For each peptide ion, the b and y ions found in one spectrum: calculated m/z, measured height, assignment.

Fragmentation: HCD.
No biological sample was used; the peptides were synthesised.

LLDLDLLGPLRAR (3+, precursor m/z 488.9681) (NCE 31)
175.119: 60 (y1)
227.175: 70 (b2)
335.211: 20 (y6^2+)
342.202: 60 (b3)
391.753: 30 (y7^2+)
448.295: 210 (y8^2+)
505.809: 120 (y9^2+)
562.351: 250 (y10^2+)
570.313: 10 (b5)
619.864: 999 (y11^2+)
669.415: 20 (y6)
676.406: 330 (y12^2+)

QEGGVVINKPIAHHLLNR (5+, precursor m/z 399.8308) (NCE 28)
175.119: 40 (y1)
258.108: 50 (b2)
289.162: 30 (y2)
315.130: 20 (b3)
326.698: 220 (y5^2+)
357.545: 20 (y9^3+)
372.151: 200 (b4)
395.228: 100 (y6^2+)
402.246: 130 (y3)
430.746: 140 (y7^2+)
438.258: 130 (y11^3+)
471.220: 230 (b5)
475.953: 200 (y12^3+)
487.288: 60 (y8^2+)
508.976: 70 (y13^3+)
515.330: 200 (y4)
535.815: 999 (y9^2+)
570.288: 20 (b6)
599.862: 160 (y10^2+)
652.389: 220 (y5)
656.883: 160 (y11^2+)
713.425: 20 (y12^2+)
789.448: 100 (y6)
860.485: 110 (y7)
973.569: 30 (y8)
1070.622: 90 (y9)

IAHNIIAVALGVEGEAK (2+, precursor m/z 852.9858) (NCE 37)
147.113: 410 (y1)
185.128: 120 (b2)
218.150: 410 (y2)
322.187: 849 (b3)
404.214: 470 (y4)
436.230: 999 (b4)
533.257: 360 (y5)
549.314: 559 (b5)
632.325: 170 (y6)
662.398: 160 (b6)
689.346: 410 (y7)
733.436: 140 (b7)
802.430: 240 (y8)
832.504: 130 (b8)
873.468: 350 (y9)
903.541: 140 (b9)
972.536: 340 (y10)
1043.573: 350 (y11)
1156.657: 280 (y12)

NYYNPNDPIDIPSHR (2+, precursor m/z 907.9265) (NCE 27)
175.119: 200 (y1)
278.114: 360 (b2)
399.210: 190 (y3)
441.177: 589 (b3)
496.263: 929 (y4)
555.220: 220 (b4)
609.347: 380 (y5)
630.820: 260 (y11^2+)
687.842: 300 (y12^2+)
724.374: 170 (y6)
769.373: 390 (y13^2+)
934.510: 669 (y8)
1049.537: 230 (y9)
1260.633: 999 (y11)
1374.676: 330 (y12)
1537.739: 200 (y13)

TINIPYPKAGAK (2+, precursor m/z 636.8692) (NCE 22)
147.113: 20 (y1)
215.139: 100 (b2)
329.182: 460 (b3)
416.240: 60 (y8^2+)
442.266: 260 (b4)
529.803: 200 (y10^2+)
571.356: 40 (y6)
586.345: 20 (y11^2+)
734.420: 20 (y7)
831.472: 999 (y8)
944.556: 60 (y9)
1058.599: 150 (y10)

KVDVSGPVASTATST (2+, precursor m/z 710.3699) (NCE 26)
120.066: 170 (y1)
207.098: 999 (y2)
228.171: 80 (b2)
308.145: 440 (y3)
342.190: 30 (b7^2+)
343.198: 120 (b3)
379.182: 110 (y4)
391.724: 60 (b8^2+)
427.243: 360 (b9^2+)
442.266: 410 (b4)
470.759: 80 (b10^2+)
480.230: 120 (y5)
521.282: 110 (b11^2+)
529.298: 250 (b5)
556.801: 190 (b12^2+)
567.262: 140 (y6)
586.320: 170 (b6)
607.325: 569 (b13^2+)
638.299: 130 (y7)
650.841: 100 (b14^2+)
737.368: 10 (y8)
782.441: 559 (b8)
834.420: 60 (y9)
853.478: 579 (b9)
891.442: 60 (y10)
940.510: 280 (b10)
978.474: 60 (y11)
1041.557: 230 (b11)
1077.542: 10 (y12)
1112.595: 480 (b12)
1213.642: 140 (b13)

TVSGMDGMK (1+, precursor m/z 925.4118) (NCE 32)
147.113: 100 (y1)
278.153: 90 (y2)
335.175: 859 (y3)
450.202: 450 (y4)
581.242: 150 (y5)
591.244: 240 (b6)
638.264: 370 (y6)
648.266: 70 (b7)
725.296: 999 (y7)
779.306: 240 (b8)
824.364: 70 (y8)